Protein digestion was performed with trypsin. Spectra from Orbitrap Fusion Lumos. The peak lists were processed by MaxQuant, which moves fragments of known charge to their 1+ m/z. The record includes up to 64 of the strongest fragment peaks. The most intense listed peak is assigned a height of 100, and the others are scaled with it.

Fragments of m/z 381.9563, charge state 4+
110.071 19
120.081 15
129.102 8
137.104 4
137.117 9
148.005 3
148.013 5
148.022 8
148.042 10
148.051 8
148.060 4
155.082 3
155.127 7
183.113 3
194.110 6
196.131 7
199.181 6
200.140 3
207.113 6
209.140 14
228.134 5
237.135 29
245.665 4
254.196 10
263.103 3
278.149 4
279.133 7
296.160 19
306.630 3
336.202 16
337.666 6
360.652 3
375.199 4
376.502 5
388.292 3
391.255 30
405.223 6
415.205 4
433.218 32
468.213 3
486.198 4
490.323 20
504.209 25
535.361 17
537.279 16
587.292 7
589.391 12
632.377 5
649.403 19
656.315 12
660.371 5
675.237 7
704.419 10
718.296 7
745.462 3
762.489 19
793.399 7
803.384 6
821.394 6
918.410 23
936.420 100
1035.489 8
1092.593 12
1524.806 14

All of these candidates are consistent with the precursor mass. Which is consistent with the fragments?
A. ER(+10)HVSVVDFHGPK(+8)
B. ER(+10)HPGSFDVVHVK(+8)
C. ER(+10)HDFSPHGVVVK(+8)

The answer is ER(+10)HPGSFDVVHVK(+8), option B. b and y ion matches: 5 for A, 16 for B and 5 for C.

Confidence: 99%
Fragment assignments:
- b8, 936.420
- b3, 433.218
- y3, 391.255
- int. VH, 237.135
- int. PGSFD, 504.209
- b8-H2O, 918.410
- y4, 490.323
- H immonium, 110.071
- b2, 296.160
- int. VVH, 336.202
- F immonium, 120.081
- int. VH-CO, 209.140
- precursor, 1524.806
- y5, 589.391
- y10, 1092.593
- b6-H2O, 656.315
- y2, 254.196
- y6, 704.419
- y1-H2O, 137.117
- b9, 1035.489
- b5, 587.292
- b2-NH3, 279.133
- y1, 155.127
- a7, 793.399
- y3²⁺, 196.131
- b7, 821.394
- b7-H2O, 803.384
- b6²⁺, 337.666
- a3, 405.223
- b3-H2O, 415.205
- b2-H2O, 278.149
- y4²⁺, 245.665
- int. PG, 155.082
- int. FD, 263.103